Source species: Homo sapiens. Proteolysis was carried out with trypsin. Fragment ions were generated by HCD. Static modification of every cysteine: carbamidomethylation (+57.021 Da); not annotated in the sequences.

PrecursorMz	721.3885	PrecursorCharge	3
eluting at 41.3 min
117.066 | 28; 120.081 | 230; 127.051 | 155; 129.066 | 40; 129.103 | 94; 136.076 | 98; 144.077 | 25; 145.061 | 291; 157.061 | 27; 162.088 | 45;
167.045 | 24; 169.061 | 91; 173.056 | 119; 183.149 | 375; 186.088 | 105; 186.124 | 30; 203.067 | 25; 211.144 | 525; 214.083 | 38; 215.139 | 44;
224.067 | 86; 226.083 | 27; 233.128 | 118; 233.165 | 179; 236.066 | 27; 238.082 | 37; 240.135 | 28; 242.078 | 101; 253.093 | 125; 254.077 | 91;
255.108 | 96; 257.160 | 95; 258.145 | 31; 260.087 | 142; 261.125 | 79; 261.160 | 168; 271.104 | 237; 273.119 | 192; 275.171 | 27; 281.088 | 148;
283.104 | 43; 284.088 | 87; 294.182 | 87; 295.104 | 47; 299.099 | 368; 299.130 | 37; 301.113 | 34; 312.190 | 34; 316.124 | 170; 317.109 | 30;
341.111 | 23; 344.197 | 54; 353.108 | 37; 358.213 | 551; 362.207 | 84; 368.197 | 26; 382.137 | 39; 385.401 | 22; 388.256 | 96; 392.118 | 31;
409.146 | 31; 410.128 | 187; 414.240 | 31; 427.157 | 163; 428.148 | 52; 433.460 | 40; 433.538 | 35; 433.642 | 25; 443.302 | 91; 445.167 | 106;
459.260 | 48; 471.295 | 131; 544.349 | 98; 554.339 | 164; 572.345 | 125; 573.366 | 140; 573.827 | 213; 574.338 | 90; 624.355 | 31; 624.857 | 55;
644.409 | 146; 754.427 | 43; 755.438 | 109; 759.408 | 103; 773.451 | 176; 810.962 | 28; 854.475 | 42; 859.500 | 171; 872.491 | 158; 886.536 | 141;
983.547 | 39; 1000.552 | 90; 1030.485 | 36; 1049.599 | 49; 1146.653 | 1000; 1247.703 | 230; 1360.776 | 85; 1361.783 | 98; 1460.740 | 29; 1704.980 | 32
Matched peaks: 275.171 = y2 +QK, 388.256 = y3 +I, 573.366 = y5 +GK, 644.409 = y6 +A, 773.451 = y7 +E, 886.536 = y8 +I, 1049.599 = y9 +Y, 1146.653 = y10 +P, 573.827 = y10++, 1247.703 = y11 +T, 624.355 = y11++, 1360.776 = y12 +L, 754.427 = y13++ +F, 859.500 = y15++ +PL, 173.056 = b2 +GD, 260.087 = b3 +S, 317.109 = b4 +G, 445.167 = b5 +Q, 129.103 = y1-H2O, 257.160 = y2-H2O, 258.145 = y2-NH3, 755.438 = y7-H2O, 242.078 = b3-H2O, 299.099 = b4-H2O, 427.157 = b5-H2O, 145.061 = a2, 129.066 = internal AG, 183.149 = internal PL-CO, 186.088 = internal GQ, 186.124 = internal GK, 203.067 = internal DS, 211.144 = internal PL, 215.139 = internal LT, 233.128 = internal PY-CO, 233.165 = internal LF-CO, 255.108 = internal SGQ-H2O, 261.125 = internal PY, 261.160 = internal LF, 273.119 = internal SGQ, 294.182 = internal LTP-H2O, 312.190 = internal LTP, 344.197 = internal FLT-H2O, 358.213 = internal PLF, 362.207 = internal FLT, 459.260 = internal FLTP, 471.295 = internal PLFL, 572.345 = internal PLFLT, 120.081 = immonium F, 136.076 = immonium Y, 1361.783 = y12 M+1
Call: GDSGQPLFLTPYIEAGKIQK (near certain)
Calculated mass: 2161.1419 Da | Precursor error: +0.8 ppm | Intensity explained: 70% | Bond coverage: 15 of 19 | Observed mass: 2161.144 Da | Order taken from the database: G1-D2, P6-L7, G16-K17, Q19-K20